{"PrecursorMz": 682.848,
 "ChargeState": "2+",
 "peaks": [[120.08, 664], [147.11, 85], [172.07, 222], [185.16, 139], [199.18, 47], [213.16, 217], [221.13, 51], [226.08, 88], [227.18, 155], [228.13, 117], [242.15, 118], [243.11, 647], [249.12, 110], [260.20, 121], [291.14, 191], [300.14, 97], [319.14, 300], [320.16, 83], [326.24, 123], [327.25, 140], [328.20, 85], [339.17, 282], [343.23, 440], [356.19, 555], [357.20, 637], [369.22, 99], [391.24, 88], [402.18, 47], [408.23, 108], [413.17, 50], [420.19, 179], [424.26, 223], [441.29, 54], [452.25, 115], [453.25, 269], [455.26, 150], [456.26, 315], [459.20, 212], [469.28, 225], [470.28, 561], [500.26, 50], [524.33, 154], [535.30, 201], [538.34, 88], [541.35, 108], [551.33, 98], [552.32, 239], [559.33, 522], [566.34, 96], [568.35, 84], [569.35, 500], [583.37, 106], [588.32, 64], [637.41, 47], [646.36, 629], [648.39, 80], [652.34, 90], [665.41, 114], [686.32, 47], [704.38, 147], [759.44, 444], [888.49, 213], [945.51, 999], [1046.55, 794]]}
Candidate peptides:
* (+43.01)-GAFTGEISPAMIK, 0.85
Modifications: carbamylation on the N-terminus | Molecular formula: C60H97N15O19S | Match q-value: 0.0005 | Precursor neutral mass: 1363.681 Da | Order not fixed by the main ion series: G1-A2, P9-A10
Peak assignments: {"147.11": "y1", "260.20": "y2", "391.24": "y3", "559.33": "y5", "646.36": "y6", "759.44": "y7", "888.49": "y8", "945.51": "y9", "1046.55": "y10", "172.07": "b2", "319.14": "b3", "420.19": "b4", "402.18": "b4-H2O", "459.20": "b5-H2O", "291.14": "a3", "300.14": "internal-PAM", "120.08": "immonium F"}

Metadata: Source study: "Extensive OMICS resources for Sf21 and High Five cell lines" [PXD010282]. Species in the dataset: Spodoptera frugiperda and Trichoplusia ni. Conditions of this sample: strain: High Five; material: cells; extract: tryptic peptides, high pH reversed-phase prefractionated; method: MaxQuant Andromeda peak list, HCD FTMS. The proteins underwent trypsin digestion. Fragment m/z values are singly charged equivalents where a charge could be assigned, and as recorded otherwise.